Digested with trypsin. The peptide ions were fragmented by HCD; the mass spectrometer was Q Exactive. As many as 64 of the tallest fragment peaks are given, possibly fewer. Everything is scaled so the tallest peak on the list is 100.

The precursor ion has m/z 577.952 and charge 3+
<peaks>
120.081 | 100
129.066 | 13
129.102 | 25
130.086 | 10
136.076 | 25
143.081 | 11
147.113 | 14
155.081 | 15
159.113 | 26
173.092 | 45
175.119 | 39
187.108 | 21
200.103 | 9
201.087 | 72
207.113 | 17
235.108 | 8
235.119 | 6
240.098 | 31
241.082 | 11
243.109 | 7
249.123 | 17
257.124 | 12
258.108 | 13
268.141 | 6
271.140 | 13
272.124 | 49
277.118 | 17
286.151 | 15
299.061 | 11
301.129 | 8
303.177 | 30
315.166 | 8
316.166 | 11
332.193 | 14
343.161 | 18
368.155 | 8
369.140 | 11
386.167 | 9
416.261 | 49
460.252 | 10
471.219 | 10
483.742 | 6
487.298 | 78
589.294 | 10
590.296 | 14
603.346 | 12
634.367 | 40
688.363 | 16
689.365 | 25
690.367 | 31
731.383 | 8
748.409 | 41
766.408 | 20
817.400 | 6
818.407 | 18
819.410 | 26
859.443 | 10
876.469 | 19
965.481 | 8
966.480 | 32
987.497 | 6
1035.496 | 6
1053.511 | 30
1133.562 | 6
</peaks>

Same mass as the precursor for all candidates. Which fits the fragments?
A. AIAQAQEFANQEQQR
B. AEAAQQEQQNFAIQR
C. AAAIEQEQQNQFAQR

AEAAQQEQQNFAIQR (B).

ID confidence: near certain
What each peak is:
ion	m/z
imm. F	120.08
AA internal	143.08
a2	173.09
y1	175.12
AQ internal	200.10
b2	201.09
QE-H2O internal	240.10
QN internal	243.11
QQ internal	257.12
QE internal	258.11
AAQ internal	271.14
b3	272.12
y2-NH3	286.15
y2	303.18
a4	315.17
b4	343.16
QQE-H2O internal	368.16
QQE internal	386.17
y3	416.26
FAIQ internal	460.25
b5	471.22
y4	487.30
y5	634.37
y6-NH3	731.38
y6	748.41
y7-NH3	859.44
y7	876.47
y8-NH3	987.50
y9	1133.56